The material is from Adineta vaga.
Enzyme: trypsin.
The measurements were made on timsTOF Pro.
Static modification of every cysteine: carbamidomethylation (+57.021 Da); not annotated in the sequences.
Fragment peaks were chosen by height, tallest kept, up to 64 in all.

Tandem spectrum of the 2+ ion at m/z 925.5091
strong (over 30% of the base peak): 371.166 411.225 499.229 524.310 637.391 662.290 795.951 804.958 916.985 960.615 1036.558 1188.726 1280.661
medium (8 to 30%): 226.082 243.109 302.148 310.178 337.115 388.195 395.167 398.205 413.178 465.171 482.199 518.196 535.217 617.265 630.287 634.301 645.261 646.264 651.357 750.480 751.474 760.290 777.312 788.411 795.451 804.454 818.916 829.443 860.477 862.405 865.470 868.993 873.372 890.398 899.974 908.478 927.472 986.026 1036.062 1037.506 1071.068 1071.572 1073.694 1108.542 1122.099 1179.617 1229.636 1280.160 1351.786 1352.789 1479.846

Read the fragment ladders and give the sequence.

The precursor m/z of 925.5091 at charge 2+ translates to a neutral mass of 1849.004 Da.

The y series is read from the C-terminus and starts from water plus a proton (19.018):
y2 310.178: +291.160 = perhaps K + Y (order unknown)
y3 411.225: +101.047 = T
y4 524.310: +113.085 = L/I
y5 637.391: +113.081 = L/I
y6 750.480: +113.089 = L/I
y8 960.615: +210.135 = perhaps L/I + P (order unknown)
y9 1073.694: +113.079 = L/I
y10 1188.726: +115.032 = D
y11 1351.786: +163.060 = Y
y12 1479.846: +128.060 = Q
How far from the last y ion to MH+? 370.16 = unidentified residues

b ladder, read from the N-terminal end, beginning with a proton (1.007):
b2 243.109: +242.102 = perhaps N + Q (order unknown)
b3 371.166: +128.057 = Q
b4 499.229: +128.063 = Q
b5 662.290: +163.061 = Y
b6 777.312: +115.022 = D
b7 890.398: +113.086 = L/I

These steps get as far as [242.102]QQYDL[210.135]LLLT[291.160], leaving the gaps open. Leu and Ile weigh the same, so both are written L.

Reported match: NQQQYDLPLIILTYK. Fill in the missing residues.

NQ accounts for the 242.102 gap (calc. 242.102).
PL accounts for the 210.135 gap (calc. 210.137).
YK accounts for the 291.160 gap (calc. 291.158).
The whole peptide comes to 1848.999 Da, against 1849.004 measured.

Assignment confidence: 99%
Matched peaks: y8 = 960.615, y5 = 637.391, b4 = 499.229, b3 = 371.166, y4 = 524.310, b5 = 662.290, y3 = 411.225, precursor-NH3^2 = 916.985, y13^2 isotope = 804.958, y10 = 1188.726, y13-NH3^2 = 795.951, y13-H2O^2 = 795.451, y13^2 = 804.454, b7 = 890.398, y11 isotope = 1352.789, b7-NH3 = 873.372, b6 = 777.312, y11 = 1351.786, y6 = 750.480, b2 = 243.109, y9 = 1073.694, b5-NH3 = 645.261, y2 = 310.178, b2-NH3 = 226.082, b6-NH3 = 760.290, internal QQYD = 535.217, b4-NH3 = 482.199, a7 = 862.405, y12 = 1479.846